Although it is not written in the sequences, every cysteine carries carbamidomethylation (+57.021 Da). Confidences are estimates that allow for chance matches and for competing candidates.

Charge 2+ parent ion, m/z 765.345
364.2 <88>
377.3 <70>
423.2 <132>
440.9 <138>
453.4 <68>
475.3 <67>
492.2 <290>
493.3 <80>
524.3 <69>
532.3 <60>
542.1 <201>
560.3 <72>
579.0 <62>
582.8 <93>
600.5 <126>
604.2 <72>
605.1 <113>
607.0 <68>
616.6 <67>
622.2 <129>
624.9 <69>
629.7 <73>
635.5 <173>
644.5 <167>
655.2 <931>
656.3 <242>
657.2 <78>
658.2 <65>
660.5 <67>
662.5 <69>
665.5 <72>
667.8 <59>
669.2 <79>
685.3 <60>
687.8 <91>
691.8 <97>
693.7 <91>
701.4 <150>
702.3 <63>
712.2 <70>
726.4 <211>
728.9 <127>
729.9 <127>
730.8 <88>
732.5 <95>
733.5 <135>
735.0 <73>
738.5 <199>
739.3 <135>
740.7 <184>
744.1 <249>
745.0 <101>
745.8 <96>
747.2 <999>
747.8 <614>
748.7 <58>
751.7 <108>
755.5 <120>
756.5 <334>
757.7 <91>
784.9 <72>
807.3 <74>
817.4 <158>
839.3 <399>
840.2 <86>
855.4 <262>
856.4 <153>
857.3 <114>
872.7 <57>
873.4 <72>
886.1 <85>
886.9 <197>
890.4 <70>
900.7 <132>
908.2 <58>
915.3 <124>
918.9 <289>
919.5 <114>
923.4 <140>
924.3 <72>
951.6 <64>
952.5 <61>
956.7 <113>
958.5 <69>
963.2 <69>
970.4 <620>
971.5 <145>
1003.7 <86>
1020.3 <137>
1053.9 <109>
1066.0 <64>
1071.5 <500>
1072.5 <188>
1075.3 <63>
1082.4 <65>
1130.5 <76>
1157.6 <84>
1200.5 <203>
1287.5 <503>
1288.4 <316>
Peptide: ELSETDSIYDTEK, confident
Modified residues: none
Molecular formula: C64H100N14O29
Calculated monoisotopic mass: 1528.6781 Da
Matched intensity: 34%
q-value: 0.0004
From protein: Uncharacterized protein (KP509_03G036700, A0A8T2UYU1)
Species: Ceratopteris richardii
Precursor neutral mass: 1528.675 Da
Peak labels:
377.3,y3
475.3,y4-NH3
492.2,y4
493.3,y4 iso1
532.3,a5
560.3,b5
655.2,y5
656.3,y5 iso1
756.5,prec-H2O 2+
855.4,y7
856.4,y7 iso1
970.4,y8
971.5,y8 iso1
1020.3,b9-H2O
1071.5,y9
1072.5,y9 iso1
1200.5,y10
1287.5,y11
1288.4,y11 iso1

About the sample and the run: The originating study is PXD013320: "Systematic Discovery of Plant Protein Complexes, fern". Species sampled: Ceratopteris richardii. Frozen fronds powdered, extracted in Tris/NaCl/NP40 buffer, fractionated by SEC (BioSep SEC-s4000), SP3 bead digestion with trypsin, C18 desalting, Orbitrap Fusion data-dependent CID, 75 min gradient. The sample was digested using trypsin. MS instrument: Orbitrap Fusion. Fragment masses are of low resolution, good to about 0.5 m/z.